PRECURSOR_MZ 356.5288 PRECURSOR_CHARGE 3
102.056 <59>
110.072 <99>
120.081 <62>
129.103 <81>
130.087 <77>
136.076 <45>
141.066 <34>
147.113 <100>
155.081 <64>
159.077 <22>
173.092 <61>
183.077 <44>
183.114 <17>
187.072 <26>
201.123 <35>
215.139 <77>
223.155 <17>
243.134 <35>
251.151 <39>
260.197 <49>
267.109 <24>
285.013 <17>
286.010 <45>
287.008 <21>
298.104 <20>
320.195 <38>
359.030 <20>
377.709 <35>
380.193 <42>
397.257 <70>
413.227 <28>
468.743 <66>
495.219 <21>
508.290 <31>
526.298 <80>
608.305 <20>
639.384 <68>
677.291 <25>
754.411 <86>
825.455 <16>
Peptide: IEADLEHLK
Certainty: almost certain
Close rivals: none in contention
Modified residues: none | Chemical formula: C47H78N12O16 | Theoretical neutral mass: 1066.5659 Da | Error: -1.2 ppm | Share of listed intensity explained: 71% | Protein: Rho guanine nucleotide exchange factor 12 (Arhgef12, Q8R4H2) | Species: Mus musculus | Residues whose order the peaks leave open: I1-E2
Peak assignments:
- 102.056: immonium E
- 110.072: immonium H
- 129.103: y1-H2O
- 130.087: y1-NH3
- 147.113: y1
- 159.077: int AD-CO
- 187.072: int AD
- 215.139: a2
- 223.155: int HL-CO
- 243.134: b2
- 251.151: int HL
- 260.197: y2
- 267.109: int EH
- 320.195: y5^2+
- 377.709: y6^2+
- 380.193: int LEH
- 397.257: y3
- 413.227: y7^2+
- 468.743: y8-H2O^2+
- 495.219: int DLEH
- 508.290: y4-H2O
- 526.298: y4
- 639.384: y5
- 754.411: y6
- 825.455: y7

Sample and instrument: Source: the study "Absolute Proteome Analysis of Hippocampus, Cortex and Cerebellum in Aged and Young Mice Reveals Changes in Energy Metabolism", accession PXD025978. Origin (species): Mus musculus. Brain regions lysed in SDS; MED FASP digestion with LysC then trypsin without cysteine alkylation; LC-MS/MS on Q Exactive HF; MaxQuant analysis with total protein approach quantification. Sample conditions: strain: C57BL/10J; extract: SDS lysate, MED FASP LysC and trypsin digest. Enzyme used for proteolysis: trypsin. The instrument was Q Exactive HF, and the fragmentation method was HCD.